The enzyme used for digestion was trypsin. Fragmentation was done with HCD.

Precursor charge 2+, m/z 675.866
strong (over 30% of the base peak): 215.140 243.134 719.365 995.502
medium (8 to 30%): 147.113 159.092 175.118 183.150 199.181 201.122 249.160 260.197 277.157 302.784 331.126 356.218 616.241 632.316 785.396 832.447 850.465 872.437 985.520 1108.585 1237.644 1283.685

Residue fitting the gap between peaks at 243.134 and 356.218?
Subtraction gives 113.084, which matches the residue mass of leucine or isoleucine (L/I) (113.084).

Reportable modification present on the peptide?
Modifications to report: none.

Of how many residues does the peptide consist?
Residues: 10.

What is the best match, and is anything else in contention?
1. IELYIPNFWR | 0.99

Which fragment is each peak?
719.37 [y5], 243.13 [b2], 995.50 [y7], 215.14 [a2], 832.45 [y6], 1108.59 [y8], 277.16 [int LY], 159.09 [Imm-W], 356.22 [b3], 1237.64 [y9], 249.16 [int LY-CO], 175.12 [y1]

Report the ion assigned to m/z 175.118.
The peak at m/z 175.118 is y1: the last residue (R), charge 1+.

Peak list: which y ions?
y1, y5, y6, y7, y8 and y9.

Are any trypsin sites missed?
None present.